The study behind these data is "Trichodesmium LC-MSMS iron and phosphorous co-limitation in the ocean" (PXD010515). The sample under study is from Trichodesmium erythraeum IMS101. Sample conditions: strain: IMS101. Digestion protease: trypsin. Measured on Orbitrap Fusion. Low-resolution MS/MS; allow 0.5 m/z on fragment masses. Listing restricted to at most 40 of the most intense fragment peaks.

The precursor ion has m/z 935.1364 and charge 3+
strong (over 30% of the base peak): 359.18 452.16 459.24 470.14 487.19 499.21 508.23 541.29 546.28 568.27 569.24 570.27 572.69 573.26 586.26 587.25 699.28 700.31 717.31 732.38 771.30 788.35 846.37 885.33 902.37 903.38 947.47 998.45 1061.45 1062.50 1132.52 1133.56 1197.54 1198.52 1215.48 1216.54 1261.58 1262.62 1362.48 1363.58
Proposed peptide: QTEQVMANLEAILTEANTNWSNVVK
P(correct): 0.99
Could also be: none
Modified residues: none
Chemical formula: C120H195N33O42S
Precursor error: +0.6 ppm
Cleavages seen: 16 of 24
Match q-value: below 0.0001
Species: Trichodesmium erythraeum
Precursor neutral mass: 2802.387 Da
Fragment ions: b3 359.18 | y4 459.24 | b4 487.19 | y5 546.28 | b5-H2O 568.27 | b5 586.26 | b6-H2O 699.28 | b6 717.31 | y6 732.38 | b7 788.35 | y7 846.37 | b8 902.37 | b8 isotope 903.38 | y8 947.47 | y9 1061.45 | y10 1132.52 | y10 isotope 1133.56 | b11-H2O 1197.54 | b11 1215.48 | b11 isotope 1216.54 | y11 1261.58 | y12 1362.48